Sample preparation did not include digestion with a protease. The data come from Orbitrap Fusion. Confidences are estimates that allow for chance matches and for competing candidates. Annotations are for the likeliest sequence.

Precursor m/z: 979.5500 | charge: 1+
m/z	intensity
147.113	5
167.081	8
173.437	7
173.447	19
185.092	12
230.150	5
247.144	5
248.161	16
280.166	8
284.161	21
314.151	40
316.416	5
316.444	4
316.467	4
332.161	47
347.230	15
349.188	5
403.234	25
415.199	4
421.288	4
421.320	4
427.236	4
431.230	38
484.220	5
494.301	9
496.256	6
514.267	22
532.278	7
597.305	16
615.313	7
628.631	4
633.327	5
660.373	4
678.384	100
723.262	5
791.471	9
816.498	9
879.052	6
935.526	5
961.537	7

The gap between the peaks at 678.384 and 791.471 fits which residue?
For a gap of 113.087, the match is leucine or isoleucine (L/I), with residue mass 113.084.

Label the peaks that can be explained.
{"147.113": "y1 +K", "248.161": "y2 +T", "347.230": "y3 +V", "494.301": "y4 +F", "678.384": "y6 +PS", "791.471": "y7 +L", "633.327": "b6", "230.150": "y2-18", "660.373": "y6-18", "615.313": "b6-18", "961.537": "parent-18", "314.151": "int(PSF-18)", "332.161": "int(PSF)", "431.230": "int(PSFV)", "532.278": "int(PSFVT)"}

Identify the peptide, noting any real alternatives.
TSLPSFVTK (near certain, 99%)